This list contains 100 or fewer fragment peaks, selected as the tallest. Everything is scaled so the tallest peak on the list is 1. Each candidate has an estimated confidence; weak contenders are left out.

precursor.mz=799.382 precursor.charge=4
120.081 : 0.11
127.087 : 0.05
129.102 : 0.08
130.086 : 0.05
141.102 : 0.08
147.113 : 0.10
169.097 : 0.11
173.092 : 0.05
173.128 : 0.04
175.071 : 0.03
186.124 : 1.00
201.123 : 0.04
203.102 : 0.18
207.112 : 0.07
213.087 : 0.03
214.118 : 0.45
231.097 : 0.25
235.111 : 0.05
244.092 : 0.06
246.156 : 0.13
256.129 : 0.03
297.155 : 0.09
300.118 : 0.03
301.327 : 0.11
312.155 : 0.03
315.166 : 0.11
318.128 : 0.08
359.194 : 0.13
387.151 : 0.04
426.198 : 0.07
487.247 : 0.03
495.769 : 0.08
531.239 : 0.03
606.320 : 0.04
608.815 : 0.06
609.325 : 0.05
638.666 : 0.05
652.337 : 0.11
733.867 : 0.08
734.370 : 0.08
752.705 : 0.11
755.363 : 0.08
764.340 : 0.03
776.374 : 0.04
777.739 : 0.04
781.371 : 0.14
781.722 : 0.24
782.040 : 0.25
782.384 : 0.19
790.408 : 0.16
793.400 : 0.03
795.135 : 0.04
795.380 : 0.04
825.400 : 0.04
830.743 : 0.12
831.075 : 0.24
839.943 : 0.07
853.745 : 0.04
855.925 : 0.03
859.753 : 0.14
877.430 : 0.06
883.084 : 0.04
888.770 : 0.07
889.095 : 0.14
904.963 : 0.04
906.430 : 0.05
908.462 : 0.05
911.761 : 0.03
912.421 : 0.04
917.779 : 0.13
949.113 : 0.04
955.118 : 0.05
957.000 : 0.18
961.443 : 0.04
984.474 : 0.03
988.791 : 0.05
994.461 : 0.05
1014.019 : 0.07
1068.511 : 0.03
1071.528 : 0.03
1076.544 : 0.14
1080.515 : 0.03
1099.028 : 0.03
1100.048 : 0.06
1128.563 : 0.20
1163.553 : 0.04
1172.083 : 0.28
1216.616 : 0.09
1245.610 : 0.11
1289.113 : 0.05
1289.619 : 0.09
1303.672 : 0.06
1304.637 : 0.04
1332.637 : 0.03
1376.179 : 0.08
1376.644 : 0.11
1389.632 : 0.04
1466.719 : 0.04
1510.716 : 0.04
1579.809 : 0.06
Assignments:
147.113 → y1+
359.194 → y3+
487.247 → y5+
495.769 → y9++
1216.616 → y11+
608.815 → y11++
1303.672 → y12+
652.337 → y12++
1466.719 → y13+
733.867 → y13++
1579.809 → y14+
790.408 → y14++
839.943 → y15++
908.462 → y16++
957.000 → y17++
1014.019 → y18++
1071.528 → y19++
1100.048 → y20++
1128.563 → y21++
752.705 → y21+++
1172.083 → y22++
781.722 → y22+++
1245.610 → y23++
830.743 → y23+++
1289.113 → y24++
859.753 → y24+++
1332.637 → y25++
888.770 → y25+++
1376.179 → y26++
917.779 → y26+++
994.461 → y28+++
214.118 → b2+
315.166 → b3+
531.239 → b5+
129.102 → y1-H2O+
130.086 → y1-NH3+
1163.553 → y22-NH3++
297.155 → b3-H2O+
426.198 → b4-H2O+
186.124 → a2+
795.135 → precursor-NH3++++
141.102 → internal AP-CO
169.097 → internal AP
173.128 → internal VT-CO
175.071 → internal SS
201.123 → internal VT
203.102 → internal TE-CO
213.087 → internal PD
231.097 → internal TE
300.118 → internal TES-H2O
318.128 → internal TES
120.081 → immonium F
734.370 → y13++ iso1
795.380 → precursor-NH3++++ iso1
831.075 → y23+++ iso1
1289.619 → y24++ iso1
Proposed sequence: NVTESSSFSGGDNPHVLYSPEFRISGAPDK - 99%
Formula: C139H208N38O49
Explained intensity: 71%
Source protein: Myelin-associated glycoprotein (Mag, P20917)
Protein positions: 541-570
Stretches of unproven order: N1-V2, P20-E21, F22-S25, G26-A27, P28-D29

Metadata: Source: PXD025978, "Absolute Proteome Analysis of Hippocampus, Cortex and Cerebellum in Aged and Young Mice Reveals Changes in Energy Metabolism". Material from Mus musculus was analysed. The sample: strain: C57BL/10J; extract: SDS lysate, MED FASP LysC and trypsin digest. The protease used was trypsin. Data were collected with HCD fragmentation on Q Exactive HF.